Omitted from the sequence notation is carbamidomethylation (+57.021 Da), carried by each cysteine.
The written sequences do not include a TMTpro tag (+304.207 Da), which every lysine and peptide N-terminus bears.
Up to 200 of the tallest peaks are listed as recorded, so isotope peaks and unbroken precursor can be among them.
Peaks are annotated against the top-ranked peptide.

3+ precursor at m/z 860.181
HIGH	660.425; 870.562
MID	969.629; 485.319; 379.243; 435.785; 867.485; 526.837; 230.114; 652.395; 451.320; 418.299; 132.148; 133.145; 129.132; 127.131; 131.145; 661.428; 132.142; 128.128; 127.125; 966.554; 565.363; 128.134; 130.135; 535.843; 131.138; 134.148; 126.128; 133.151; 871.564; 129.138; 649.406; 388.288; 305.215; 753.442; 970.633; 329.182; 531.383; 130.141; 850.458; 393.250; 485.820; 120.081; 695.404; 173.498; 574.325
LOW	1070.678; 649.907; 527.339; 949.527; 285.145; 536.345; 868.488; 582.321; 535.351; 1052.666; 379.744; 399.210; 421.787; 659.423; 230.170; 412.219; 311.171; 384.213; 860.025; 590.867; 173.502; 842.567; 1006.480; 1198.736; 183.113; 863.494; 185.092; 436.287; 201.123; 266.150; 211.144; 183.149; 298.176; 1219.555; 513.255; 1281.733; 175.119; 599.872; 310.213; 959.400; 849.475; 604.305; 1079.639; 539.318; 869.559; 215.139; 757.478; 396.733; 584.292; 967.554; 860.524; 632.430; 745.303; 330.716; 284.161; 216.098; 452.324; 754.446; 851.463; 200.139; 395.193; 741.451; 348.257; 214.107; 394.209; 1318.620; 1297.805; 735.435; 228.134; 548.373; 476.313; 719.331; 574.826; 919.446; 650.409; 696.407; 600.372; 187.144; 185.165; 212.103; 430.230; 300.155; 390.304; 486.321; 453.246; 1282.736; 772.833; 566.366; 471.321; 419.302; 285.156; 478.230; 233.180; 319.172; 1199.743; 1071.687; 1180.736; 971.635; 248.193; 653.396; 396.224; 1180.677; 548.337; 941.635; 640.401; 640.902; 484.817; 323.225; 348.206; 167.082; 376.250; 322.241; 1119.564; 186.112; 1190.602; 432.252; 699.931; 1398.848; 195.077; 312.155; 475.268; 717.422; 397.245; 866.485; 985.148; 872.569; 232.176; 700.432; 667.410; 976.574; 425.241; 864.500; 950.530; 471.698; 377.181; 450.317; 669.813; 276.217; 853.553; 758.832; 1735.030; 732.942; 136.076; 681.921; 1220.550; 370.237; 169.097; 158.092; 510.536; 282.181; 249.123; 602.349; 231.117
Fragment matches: 451.32 y1 | 565.36 y2 | 652.40 y3 | 753.44 y4 | 867.49 y5 | 966.55 y6 | 1079.64 y7 | 1180.68 y8 | 1281.73 y9 | 418.30 b1 | 531.38 b2 | 660.43 b3 | 757.48 b4 | 870.56 b5 | 969.63 b6 | 1070.68 b7 | 1198.74 b8 | 1297.81 b9 | 1398.85 b10 | 548.34 y2-NH3 | 735.44 y4-H2O | 849.48 y5-H2O | 850.46 y5-NH3 | 425.24 y5-H2O^2 | 949.53 y6-NH3 | 475.27 y6-NH3^2 | 1052.67 b7-H2O | 1180.74 b8-H2O | 390.30 a1 | 632.43 a3 | 842.57 a5 | 941.64 a6 | 183.11 internal VT-H2O | 183.15 internal PL-CO | 187.14 internal TL-CO | 200.14 internal QV-CO | 201.12 internal VT | 211.14 internal PL | 212.10 internal TQ-H2O | 215.14 internal TL | 216.10 internal NT | 228.13 internal QV | 230.11 internal TQ | 310.21 internal PLV | 311.17 internal VTQ-H2O | 329.18 internal VTQ | 430.23 internal TQVT | 539.32 internal PLVTQ | 305.22 cleaved tag | 126.13 reporter ion | 127.13 reporter ion | 127.13 reporter ion | 128.13 reporter ion | 128.13 reporter ion | 129.13 reporter ion | 129.14 reporter ion | 130.14 reporter ion | 130.14 reporter ion | 131.14 reporter ion | 131.15 reporter ion | 132.14 reporter ion | 132.15 reporter ion | 133.15 reporter ion | 133.15 reporter ion | 134.15 reporter ion | 231.12 internal TQ 13C | 419.30 b1 13C | 452.32 y1 13C | 566.37 y2 13C | 653.40 y3 13C | 661.43 b3 13C | 754.45 y4 13C | 851.46 y5-NH3 13C | 868.49 y5 13C | 871.56 b5 13C | 872.57 b5 13C2 | 950.53 y6-NH3 13C | 967.55 y6 13C | 970.63 b6 13C | 971.64 b6 13C2 | 1071.69 b7 13C | 1199.74 b8 13C | 1282.74 y9 13C
Match: LLEPLVTQVTTLVNTSNK (confident)
Bond coverage: 17 of 17
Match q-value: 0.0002
Observed mass: 2577.521 Da

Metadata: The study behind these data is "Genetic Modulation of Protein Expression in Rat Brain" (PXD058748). This sample is of Rattus norvegicus origin. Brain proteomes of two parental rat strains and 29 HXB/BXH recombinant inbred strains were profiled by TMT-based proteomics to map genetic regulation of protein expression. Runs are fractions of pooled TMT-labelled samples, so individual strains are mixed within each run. Recorded for this sample: material: whole brain. The sample was digested using trypsin. The fragmentation method was HCD, and the measurements were made on Orbitrap Fusion.